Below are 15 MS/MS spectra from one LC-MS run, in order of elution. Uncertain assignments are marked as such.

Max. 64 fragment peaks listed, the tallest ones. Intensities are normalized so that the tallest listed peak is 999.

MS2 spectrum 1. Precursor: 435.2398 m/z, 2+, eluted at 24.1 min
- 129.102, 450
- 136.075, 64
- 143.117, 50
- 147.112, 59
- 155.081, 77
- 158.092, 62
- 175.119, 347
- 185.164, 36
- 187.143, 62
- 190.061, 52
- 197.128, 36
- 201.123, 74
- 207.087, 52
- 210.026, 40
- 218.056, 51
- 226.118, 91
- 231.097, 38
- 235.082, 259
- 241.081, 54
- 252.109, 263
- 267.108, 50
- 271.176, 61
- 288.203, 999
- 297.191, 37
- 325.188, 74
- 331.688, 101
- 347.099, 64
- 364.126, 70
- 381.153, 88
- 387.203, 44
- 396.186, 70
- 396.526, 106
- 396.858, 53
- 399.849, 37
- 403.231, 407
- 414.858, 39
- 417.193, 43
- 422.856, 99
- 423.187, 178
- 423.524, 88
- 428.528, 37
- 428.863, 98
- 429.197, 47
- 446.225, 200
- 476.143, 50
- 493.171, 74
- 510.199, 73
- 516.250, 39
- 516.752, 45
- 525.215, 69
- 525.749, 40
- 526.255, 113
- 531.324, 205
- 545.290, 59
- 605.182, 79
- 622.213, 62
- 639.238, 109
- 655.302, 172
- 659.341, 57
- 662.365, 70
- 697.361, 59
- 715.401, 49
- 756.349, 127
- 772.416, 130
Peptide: PGAVVPSDK (confidence 0.85)
Monoisotopic mass: 868.4654 Da; Residues the ladder does not order: P6-D8
Peak labels: 129.10 y1-18; 147.11 y1; 155.08 b2; 226.12 b3; 297.19 a4; 325.19 b4; 429.20 y4-17; 446.23 y4; 545.29 y5; 715.40 y7; 772.42 y8

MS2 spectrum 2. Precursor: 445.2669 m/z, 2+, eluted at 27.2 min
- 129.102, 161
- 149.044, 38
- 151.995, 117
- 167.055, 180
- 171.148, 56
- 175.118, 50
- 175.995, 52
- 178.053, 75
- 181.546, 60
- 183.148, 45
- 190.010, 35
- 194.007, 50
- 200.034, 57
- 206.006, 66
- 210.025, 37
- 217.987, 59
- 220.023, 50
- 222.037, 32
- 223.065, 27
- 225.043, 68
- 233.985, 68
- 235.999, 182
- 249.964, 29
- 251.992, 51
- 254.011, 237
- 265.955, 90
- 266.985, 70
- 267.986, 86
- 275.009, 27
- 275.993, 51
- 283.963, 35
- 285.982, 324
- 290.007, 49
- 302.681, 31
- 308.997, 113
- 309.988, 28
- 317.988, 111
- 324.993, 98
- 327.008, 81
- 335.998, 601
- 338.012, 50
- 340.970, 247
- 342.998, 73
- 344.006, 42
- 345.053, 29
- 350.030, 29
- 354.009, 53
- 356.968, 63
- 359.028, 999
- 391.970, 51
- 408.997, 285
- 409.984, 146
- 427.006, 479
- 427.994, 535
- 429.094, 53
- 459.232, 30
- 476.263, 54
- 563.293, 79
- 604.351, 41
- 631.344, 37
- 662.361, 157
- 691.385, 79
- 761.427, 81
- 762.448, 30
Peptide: KVVSPGFR (confidence 0.90)
Monoisotopic mass: 888.5181 Da; Residues the ladder does not order: P5-F7
Peak labels: 175.12 y1; 459.23 y4-17; 476.26 y4; 563.29 y5; 662.36 y6; 761.43 y7

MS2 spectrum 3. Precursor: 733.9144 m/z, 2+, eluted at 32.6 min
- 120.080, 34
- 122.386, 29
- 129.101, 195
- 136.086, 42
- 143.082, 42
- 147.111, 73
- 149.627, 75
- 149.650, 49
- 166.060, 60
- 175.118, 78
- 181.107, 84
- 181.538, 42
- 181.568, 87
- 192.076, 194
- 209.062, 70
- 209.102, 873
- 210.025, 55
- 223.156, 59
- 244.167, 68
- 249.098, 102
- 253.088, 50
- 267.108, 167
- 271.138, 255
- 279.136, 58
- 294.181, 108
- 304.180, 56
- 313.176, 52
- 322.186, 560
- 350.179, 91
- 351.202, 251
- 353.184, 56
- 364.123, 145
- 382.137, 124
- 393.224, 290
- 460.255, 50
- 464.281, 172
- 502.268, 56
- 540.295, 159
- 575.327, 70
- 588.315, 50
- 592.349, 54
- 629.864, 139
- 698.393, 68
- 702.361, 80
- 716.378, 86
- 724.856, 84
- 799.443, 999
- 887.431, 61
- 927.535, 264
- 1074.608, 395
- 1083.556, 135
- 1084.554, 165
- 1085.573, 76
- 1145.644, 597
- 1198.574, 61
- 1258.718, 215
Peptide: AHLAISWLRSNAK (confidence 0.99)
Monoisotopic mass: 1465.8154 Da; Residues the ladder does not order: I5-L8, R9-A12
Peak labels: 129.10 y1-18; 147.11 y1; 181.11 a2; 209.10 b2; 304.18 b3-18; 322.19 b3; 393.22 b4; 575.33 y5; 629.86 y11(2+); 698.39 y12(2+); 1074.61 y9; 1145.64 y10; 1258.72 y11

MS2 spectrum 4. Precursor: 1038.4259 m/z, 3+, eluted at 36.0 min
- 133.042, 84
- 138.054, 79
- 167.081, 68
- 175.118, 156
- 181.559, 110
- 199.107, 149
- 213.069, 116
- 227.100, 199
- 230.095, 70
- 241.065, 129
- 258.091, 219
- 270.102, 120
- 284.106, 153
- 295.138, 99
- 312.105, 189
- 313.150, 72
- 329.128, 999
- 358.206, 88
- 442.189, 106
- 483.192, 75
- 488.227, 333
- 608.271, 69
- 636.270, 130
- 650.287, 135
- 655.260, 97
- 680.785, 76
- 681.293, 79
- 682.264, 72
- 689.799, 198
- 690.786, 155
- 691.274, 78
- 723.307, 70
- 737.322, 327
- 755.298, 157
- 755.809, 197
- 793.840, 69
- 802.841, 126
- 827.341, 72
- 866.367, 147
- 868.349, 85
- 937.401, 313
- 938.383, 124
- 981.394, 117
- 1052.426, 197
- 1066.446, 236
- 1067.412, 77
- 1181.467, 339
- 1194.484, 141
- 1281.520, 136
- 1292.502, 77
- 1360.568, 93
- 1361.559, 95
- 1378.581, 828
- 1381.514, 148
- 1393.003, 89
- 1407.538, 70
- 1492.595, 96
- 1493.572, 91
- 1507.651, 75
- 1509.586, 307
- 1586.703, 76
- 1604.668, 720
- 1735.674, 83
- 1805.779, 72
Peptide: C(+57.02)PAPGDTQHSEEAEPEPSQEAESGSW(+15.99)ER (confidence 0.70)
Peak labels: 133.04 a1; 175.12 y1; 230.10 a2; 258.09 b2; 295.14 internal PSQ-18; 313.15 internal PSQ; 329.13 b3; 488.23 y3-18; 636.27 internal PGDTQH; 650.29 y5; 655.26 b12(2+); 680.79 y12-18(2+); 681.29 y12-17(2+); 682.26 b13-17(2+); 689.80 y12(2+); 690.79 b13(2+); 737.32 y6; 755.30 b14(2+); 793.84 y14-18(2+); 802.84 y14(2+); 827.34 b8; 866.37 y7; 868.35 b16(2+); 937.40 y8; 1066.45 y9; 1194.48 y10; 1281.52 y11; 1292.50 b12-17; 1360.57 y12-18; 1361.56 y12-17; 1378.58 y12; 1507.65 y13; 1509.59 b14; 1586.70 y14-18; 1604.67 y14; 1735.67 b16

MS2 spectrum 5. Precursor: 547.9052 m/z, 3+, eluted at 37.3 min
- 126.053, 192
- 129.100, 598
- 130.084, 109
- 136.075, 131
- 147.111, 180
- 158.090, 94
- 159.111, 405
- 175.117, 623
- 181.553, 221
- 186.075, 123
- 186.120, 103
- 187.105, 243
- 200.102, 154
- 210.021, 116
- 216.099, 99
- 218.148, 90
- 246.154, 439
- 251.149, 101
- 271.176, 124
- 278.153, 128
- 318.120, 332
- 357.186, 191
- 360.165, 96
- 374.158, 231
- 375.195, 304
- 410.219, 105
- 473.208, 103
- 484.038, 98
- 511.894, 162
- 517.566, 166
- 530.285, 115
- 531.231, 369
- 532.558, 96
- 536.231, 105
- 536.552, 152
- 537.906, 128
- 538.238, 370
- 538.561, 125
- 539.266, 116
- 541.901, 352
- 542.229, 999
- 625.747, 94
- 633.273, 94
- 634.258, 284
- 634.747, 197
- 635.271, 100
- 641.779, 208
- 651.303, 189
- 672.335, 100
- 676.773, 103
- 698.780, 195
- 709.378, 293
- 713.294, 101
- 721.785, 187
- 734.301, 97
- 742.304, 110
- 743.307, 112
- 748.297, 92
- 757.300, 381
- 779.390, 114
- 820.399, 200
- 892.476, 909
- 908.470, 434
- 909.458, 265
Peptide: KAC(+57.02)PPLSC(+57.02)SLDEAR plus a calcium ion in place of two protons (+37.947 Da), site not determined (confidence 0.30)
Peak labels: 158.09 y1-17; 175.12 y1; 246.15 y2; 357.19 y3-18; 360.17 b3; 375.20 y3; 541.90 p-18(3+); 542.23 p-17(3+); 625.75 b11-17(2+); 633.27 y11-17(2+); 634.26 b11(2+); 641.78 y11(2+); 698.78 b12(2+); 721.79 y12(2+); 734.30 b13(2+); 748.30 y13-18(2+); 757.30 y13(2+)

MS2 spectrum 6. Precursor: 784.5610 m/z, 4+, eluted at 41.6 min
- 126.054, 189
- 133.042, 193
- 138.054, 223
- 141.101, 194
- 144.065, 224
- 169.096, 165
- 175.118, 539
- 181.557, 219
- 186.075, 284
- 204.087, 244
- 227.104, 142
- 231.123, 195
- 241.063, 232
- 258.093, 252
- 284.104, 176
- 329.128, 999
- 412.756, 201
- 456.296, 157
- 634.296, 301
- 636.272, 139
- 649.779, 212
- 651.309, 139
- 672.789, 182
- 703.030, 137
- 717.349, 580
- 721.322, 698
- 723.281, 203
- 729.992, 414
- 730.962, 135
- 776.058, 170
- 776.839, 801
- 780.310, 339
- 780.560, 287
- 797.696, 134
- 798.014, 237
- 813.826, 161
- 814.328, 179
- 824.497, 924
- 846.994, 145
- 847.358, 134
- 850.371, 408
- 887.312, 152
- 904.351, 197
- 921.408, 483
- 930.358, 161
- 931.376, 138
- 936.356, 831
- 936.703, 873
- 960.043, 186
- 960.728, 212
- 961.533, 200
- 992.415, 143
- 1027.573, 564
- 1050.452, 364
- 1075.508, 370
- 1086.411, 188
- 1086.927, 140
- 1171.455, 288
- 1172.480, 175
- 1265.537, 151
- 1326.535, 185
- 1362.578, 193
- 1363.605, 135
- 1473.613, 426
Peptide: C(+57.02)PAPGDTQHSEEAEPEPSQEAESGSWER with a calcium ion in place of two protons (+37.947 Da) (unlocalised) (confidence 0.40)
Peak labels: 133.04 a1; 175.12 y1; 258.09 b2; 329.13 b3; 634.30 y5; 636.27 internal PGDTQH; 672.79 y12-18(2+); 721.32 y6; 780.31 p-17(4+); 780.56 p-17(4+) iso1; 813.83 y14(2+); 814.33 y14(2+) iso1; 850.37 y7; 887.31 b16(2+); 921.41 y8; 936.36 y25(3+); 960.04 y26(3+); 992.42 y27(3+); 1050.45 y9; 1086.41 y19(2+); 1265.54 y11; 1362.58 y12

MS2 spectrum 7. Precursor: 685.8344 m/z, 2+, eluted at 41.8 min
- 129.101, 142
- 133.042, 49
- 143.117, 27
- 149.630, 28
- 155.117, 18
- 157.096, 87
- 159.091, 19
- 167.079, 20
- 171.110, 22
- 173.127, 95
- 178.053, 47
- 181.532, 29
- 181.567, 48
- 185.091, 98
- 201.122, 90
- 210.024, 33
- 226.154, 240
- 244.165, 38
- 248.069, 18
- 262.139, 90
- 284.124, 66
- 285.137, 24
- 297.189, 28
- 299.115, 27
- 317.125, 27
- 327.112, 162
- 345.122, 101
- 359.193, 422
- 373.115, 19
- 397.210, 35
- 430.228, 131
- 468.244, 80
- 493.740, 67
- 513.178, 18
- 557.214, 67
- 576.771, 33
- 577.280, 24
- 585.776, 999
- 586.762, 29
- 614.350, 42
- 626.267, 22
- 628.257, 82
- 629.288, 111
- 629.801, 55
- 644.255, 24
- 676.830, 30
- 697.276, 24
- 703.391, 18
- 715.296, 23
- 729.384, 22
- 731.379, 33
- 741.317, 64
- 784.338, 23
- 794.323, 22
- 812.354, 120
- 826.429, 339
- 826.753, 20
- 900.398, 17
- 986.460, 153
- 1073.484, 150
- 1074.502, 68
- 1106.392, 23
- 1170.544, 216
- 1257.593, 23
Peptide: LSPSC(+57.02)PDALAPKD (confidence 0.99)
Monoisotopic mass: 1369.6548 Da; Residues the ladder does not order: A8-L9, K12-D13
Peak labels: 133.04 immonium C(cam); 157.10 internal SP-28; 173.13 a2; 185.09 internal SP; 201.12 b2; 226.15 internal PK; 248.07 internal SC(+57.02); 262.14 y2; 284.12 internal PDA; 327.11 internal PSC(+57.02)-18; 345.12 internal PSC(+57.02); 359.19 y3; 373.12 internal C(+57.02)PD; 397.21 internal PDAL; 430.23 y4; 468.24 internal PDALA; 493.74 y9(2+); 576.77 y11-18(2+); 585.78 y11(2+); 614.35 y6; 629.29 y12(2+); 676.83 p-18(2+); 729.38 y7; 826.43 y8; 986.46 y9; 1073.48 y10; 1170.54 y11

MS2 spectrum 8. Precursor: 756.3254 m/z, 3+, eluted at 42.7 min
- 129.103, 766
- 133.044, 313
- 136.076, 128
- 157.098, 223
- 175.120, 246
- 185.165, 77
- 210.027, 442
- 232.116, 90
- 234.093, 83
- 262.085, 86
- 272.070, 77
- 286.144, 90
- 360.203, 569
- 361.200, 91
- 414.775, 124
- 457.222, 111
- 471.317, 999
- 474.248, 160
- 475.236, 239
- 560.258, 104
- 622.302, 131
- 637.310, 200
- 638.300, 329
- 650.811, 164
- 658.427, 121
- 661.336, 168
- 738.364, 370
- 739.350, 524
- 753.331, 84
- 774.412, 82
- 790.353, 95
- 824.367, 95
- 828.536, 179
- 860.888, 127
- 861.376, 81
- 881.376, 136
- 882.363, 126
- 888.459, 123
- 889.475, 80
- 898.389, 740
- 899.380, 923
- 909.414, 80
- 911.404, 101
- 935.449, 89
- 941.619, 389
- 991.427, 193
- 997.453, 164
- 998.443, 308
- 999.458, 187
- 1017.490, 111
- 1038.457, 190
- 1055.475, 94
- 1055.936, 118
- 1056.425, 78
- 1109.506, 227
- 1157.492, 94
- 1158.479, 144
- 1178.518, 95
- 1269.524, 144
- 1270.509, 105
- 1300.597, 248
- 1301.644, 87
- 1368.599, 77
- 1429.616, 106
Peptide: GVEC(+57.02)TYKAEAC(+57.02)VC(+57.02)TYN(+0.98)GQR (confidence 0.80)
Peak labels: 129.10 a2; 133.04 immonium C(cam); 136.08 immonium Y; 157.10 b2; 175.12 y1; 234.09 internal C(+57.02)T-28; 262.09 internal C(+57.02)T; 286.14 b3; 360.20 y3; 457.22 y4-18; 475.24 y4; 638.30 y5; 739.35 y6; 860.89 y14(2+); 881.38 y7-18; 882.36 y7-17; 899.38 y7; 909.41 b8; 911.40 y15(2+); 991.43 y16(2+); 998.44 y8; 1038.46 b9; 1055.94 y17(2+); 1109.51 b10; 1158.48 y9; 1269.52 b11; 1368.60 b12; 1429.62 y12

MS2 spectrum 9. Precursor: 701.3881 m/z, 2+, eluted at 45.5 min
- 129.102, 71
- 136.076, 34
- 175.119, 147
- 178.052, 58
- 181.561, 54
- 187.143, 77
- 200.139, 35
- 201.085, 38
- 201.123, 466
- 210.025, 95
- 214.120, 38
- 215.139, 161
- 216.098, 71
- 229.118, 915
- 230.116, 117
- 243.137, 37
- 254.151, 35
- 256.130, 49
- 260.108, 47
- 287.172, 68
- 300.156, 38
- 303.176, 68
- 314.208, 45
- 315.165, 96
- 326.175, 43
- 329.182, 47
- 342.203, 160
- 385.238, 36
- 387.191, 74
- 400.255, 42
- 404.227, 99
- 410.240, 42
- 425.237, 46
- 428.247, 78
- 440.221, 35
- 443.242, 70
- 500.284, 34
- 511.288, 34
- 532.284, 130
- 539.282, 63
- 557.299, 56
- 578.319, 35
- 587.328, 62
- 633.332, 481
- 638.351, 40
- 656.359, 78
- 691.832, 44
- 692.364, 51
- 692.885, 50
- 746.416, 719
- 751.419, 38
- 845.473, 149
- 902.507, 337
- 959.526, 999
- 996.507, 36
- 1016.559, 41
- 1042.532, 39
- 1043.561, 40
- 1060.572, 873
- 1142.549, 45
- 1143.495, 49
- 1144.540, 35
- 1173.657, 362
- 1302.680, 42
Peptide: VNLTEVTTLQQR (confidence 0.95)
Monoisotopic mass: 1400.7623 Da; Residues the ladder does not order: L3-T4, T7-Q10
Peak labels: 175.12 y1; 214.12 b2; 303.18 y2; 400.26 a4; 410.24 b4-18; 428.25 b4; 539.28 b5-18; 557.30 b5; 638.35 b6-18; 656.36 b6; 692.89 p-17(2+); 746.42 y6; 845.47 y7; 1302.68 y11

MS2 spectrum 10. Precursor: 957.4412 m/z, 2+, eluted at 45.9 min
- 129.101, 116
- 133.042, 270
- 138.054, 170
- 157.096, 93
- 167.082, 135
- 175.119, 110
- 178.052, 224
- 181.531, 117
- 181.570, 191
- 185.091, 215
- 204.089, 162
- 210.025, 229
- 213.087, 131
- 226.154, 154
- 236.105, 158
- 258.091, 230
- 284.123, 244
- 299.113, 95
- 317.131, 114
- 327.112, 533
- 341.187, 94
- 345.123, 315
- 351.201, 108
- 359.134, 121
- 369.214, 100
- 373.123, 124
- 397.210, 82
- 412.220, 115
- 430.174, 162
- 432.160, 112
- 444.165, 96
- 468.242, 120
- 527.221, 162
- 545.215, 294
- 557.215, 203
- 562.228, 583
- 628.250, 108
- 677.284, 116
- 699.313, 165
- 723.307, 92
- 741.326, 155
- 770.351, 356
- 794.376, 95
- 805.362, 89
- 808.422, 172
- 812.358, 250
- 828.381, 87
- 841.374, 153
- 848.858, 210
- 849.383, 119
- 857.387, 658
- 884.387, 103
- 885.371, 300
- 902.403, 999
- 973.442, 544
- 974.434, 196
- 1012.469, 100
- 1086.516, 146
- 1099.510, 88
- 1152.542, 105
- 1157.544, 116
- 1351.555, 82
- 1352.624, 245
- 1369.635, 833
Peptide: LSPSC(+57.02)PDALAPKDPC(+57.02)TAN (confidence 0.90)
Monoisotopic mass: 1912.8659 Da; Residues the ladder does not order: L1-S2, P3-C5, P6-D7, K12-D13, P14-N18
Peak labels: 133.04 immonium C(cam); 284.12 internal PDA; 327.11 internal PSC(+57.02)-18; 345.12 internal PSC(+57.02); 397.21 internal PDAL; 412.22 internal APKD; 430.17 internal PC(+57.02)TA; 468.24 internal PDALA; 527.22 b5-18; 562.23 y5; 699.31 internal PKDPC(+57.02)T; 805.36 y7; 848.86 y16-17(2+); 857.39 y16(2+); 884.39 y8-18; 885.37 y8-17; 902.40 y8; 973.44 y9; 1012.47 b10; 1086.52 y10; 1157.54 y11; 1352.62 y13-17; 1369.64 y13

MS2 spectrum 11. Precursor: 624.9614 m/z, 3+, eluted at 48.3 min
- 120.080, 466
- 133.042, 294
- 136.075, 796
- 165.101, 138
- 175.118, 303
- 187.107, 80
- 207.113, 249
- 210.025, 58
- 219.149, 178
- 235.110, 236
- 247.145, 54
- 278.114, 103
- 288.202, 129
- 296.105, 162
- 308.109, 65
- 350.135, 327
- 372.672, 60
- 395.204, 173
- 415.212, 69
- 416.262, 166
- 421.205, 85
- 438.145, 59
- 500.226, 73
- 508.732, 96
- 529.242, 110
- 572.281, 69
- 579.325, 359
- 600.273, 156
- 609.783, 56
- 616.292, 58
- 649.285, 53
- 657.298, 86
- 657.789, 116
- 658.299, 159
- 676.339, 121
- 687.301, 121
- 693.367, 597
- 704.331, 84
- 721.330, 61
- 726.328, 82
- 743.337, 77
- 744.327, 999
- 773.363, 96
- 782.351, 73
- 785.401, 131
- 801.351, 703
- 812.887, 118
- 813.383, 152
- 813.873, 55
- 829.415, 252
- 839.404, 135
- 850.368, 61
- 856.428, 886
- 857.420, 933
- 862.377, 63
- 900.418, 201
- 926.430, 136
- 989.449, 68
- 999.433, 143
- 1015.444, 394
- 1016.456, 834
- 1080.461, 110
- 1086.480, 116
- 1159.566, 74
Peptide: N(+0.98)REQASGLC(+57.02)YNYQIR (confidence 0.90); or NREQ(+0.98)ASGLC(+57.02)YNYQIR (confidence 0.05)
Monoisotopic mass: 1871.8584 Da; Residues the ladder does not order: N1-Q4
Peak labels, assuming the first: 133.04 immonium C(cam); 136.08 immonium Y; 175.12 y1; 278.11 internal YN; 288.20 y2; 372.67 b7(2+); 416.26 y3; 438.15 internal C(+57.02)YN; 500.23 b9-18(2+); 508.73 y7(2+); 529.24 b4; 572.28 a5; 579.33 y4; 600.27 b5; 676.34 y5-17; 687.30 b6; 693.37 y5; 726.33 b7-18; 744.33 b7; 829.42 a8; 839.40 b8-18; 856.43 y6; 857.42 b8; 999.43 b9-18; 1016.46 y7

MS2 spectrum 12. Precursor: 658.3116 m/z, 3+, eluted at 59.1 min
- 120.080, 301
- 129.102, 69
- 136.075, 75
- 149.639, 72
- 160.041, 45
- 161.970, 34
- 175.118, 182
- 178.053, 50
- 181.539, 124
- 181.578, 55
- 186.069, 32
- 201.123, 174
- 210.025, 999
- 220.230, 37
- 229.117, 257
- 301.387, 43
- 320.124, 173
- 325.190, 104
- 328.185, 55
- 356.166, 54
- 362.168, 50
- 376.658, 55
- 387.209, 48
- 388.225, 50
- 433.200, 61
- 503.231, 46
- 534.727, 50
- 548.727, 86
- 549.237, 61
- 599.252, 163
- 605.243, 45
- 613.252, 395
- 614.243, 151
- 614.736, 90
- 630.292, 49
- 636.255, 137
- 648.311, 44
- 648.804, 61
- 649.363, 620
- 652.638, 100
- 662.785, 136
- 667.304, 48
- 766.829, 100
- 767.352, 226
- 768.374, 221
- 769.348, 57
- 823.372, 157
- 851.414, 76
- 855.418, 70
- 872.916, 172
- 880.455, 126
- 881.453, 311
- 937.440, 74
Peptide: VEVIGTDESQEVPYTIR with a calcium ion in place of two protons (+37.947 Da); the site is not settled (confidence 0.40)
Peak labels: 136.08 immonium Y; 175.12 y1; 201.12 a2; 229.12 b2; 325.19 y5(2+); 328.19 b3; 362.17 internal PYT; 630.29 y10(2+); 649.36 y5; 652.64 p-17(3+); 766.83 y13(2+); 823.37 y14(2+); 872.92 y15(2+); 937.44 y16(2+)

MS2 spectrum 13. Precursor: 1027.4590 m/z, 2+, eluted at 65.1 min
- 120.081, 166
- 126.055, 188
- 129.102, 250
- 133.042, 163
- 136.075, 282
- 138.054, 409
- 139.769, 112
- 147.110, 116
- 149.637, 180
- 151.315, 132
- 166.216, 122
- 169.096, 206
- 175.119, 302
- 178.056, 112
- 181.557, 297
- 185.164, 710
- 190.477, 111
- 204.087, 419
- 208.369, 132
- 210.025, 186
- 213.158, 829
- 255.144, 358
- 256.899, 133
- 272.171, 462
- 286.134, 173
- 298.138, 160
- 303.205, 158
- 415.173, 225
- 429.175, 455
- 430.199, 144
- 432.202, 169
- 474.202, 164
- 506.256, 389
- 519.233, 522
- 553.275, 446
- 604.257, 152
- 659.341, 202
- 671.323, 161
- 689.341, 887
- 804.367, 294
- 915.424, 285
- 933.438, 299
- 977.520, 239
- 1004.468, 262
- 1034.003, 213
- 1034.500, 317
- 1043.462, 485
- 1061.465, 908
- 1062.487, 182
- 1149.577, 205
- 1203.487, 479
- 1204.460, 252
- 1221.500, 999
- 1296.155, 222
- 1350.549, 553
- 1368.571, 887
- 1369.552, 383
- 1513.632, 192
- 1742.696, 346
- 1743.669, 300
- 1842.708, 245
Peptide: unknown

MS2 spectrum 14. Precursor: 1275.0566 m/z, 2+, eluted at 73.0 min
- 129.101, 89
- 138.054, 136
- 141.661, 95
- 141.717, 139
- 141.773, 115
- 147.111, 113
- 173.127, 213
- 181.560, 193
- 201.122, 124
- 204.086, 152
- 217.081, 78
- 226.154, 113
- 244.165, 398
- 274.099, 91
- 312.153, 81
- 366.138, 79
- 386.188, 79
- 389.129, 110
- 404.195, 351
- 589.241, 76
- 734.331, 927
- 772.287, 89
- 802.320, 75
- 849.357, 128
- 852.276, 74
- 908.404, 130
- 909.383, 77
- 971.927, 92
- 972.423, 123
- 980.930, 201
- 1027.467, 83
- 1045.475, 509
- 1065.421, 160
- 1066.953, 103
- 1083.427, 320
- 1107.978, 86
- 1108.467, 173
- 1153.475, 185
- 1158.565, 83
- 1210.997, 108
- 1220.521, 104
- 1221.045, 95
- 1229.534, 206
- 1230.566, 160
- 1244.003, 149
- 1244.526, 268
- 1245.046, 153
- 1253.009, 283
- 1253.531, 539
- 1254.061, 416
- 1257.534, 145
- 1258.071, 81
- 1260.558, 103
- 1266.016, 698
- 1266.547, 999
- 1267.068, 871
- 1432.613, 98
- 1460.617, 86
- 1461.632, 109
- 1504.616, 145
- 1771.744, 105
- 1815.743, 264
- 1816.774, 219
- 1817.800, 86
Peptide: unknown

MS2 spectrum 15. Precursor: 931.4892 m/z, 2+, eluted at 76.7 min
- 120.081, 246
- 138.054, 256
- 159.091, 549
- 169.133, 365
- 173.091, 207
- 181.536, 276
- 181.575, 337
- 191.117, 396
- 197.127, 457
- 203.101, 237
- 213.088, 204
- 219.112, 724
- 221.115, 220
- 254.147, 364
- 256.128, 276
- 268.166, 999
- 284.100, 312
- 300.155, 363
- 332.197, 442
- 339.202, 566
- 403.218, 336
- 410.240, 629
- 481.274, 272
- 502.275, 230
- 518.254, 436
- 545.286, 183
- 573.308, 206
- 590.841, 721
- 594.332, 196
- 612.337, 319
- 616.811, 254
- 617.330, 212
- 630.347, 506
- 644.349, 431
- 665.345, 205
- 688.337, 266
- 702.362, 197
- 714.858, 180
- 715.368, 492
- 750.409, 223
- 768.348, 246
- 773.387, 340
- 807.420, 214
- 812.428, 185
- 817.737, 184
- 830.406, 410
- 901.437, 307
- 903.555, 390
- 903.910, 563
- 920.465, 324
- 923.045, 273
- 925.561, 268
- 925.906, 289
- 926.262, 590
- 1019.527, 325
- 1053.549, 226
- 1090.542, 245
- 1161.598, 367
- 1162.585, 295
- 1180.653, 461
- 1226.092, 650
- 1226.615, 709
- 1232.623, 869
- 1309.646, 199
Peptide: AFLADPSAFVAAAPVAAATT (confidence 0.99)
Monoisotopic mass: 1860.9622 Da; Residues the ladder does not order: A1-F2, A4-D5, P6-A8, P14-A18
Peak labels: 120.08 immonium F; 191.12 a2; 203.10 y2-18; 219.11 b2; 221.12 y2; 256.13 internal PSA; 268.17 internal APV; 300.16 internal LAD; 332.20 b3; 339.20 internal AAPV; 410.24 internal PVAAA; 518.25 b5; 573.31 internal PSAFVA; 612.34 y7-18; 630.35 y7; 773.39 b8; 920.47 b9; 1019.53 b10; 1090.54 b11; 1161.60 b12; 1232.62 b13

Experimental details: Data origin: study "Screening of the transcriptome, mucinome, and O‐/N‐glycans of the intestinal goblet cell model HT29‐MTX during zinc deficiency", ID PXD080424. Sample organism: Homo sapiens. Proteins were cut into peptides with trypsin. The measurements used Orbitrap Eclipse as the mass spectrometer and HCD for fragmentation.